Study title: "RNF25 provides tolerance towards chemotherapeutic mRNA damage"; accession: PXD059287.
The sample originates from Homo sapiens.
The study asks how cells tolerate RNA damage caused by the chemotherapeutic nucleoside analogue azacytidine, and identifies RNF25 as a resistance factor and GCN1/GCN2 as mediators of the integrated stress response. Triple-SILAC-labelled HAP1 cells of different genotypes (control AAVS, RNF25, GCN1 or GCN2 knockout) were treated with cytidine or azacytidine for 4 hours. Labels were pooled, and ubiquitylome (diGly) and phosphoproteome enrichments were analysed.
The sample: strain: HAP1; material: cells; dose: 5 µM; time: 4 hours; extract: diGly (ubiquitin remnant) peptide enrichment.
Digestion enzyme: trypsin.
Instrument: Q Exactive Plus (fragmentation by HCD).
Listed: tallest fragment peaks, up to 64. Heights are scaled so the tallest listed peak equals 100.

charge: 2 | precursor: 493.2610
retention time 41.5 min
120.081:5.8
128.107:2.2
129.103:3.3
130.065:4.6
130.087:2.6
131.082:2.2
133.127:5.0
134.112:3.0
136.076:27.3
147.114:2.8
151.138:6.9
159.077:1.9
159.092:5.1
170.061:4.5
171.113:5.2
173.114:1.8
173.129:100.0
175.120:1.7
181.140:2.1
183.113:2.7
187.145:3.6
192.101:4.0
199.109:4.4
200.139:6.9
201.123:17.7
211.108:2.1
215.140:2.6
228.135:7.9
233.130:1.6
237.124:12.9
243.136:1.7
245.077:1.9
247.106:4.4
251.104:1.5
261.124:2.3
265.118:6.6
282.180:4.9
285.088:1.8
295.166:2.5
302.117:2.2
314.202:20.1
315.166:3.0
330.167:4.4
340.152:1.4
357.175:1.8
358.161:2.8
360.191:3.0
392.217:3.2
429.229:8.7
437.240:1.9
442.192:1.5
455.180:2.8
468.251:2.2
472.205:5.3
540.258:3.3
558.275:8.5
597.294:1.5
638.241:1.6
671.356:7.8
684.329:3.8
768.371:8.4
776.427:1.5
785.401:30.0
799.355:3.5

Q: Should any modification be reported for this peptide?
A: Yes: a SILAC label on K8.

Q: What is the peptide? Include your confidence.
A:
#1 SLNLEDYK[Label:2H(4)]: very strong, 99%

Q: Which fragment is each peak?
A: y1-H2O (133.127); y1-NH3 (134.112); immonium Y (136.076); y1 (151.138); a2 (173.129); b2-H2O (183.113); internal LN-CO (200.139); b2 (201.123); internal LE-CO (215.140); internal LN (228.135); internal LE (243.136); internal ED (245.077); y2 (314.202); b3 (315.166); internal LED-H2O (340.152); internal NLE (357.175); internal LED (358.161); y3 (429.229); internal NLED (472.205); y4-H2O (540.258); y4 (558.275); y5 (671.356); y6-NH3 (768.371); y6 (785.401)

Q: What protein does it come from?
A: RNA polymerase-associated protein RTF1 homolog (RTF1, Q92541), residues 697 to 704.

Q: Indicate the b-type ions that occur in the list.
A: b2 and b3.

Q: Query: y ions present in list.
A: y1, y2, y3, y4, y5 and y6.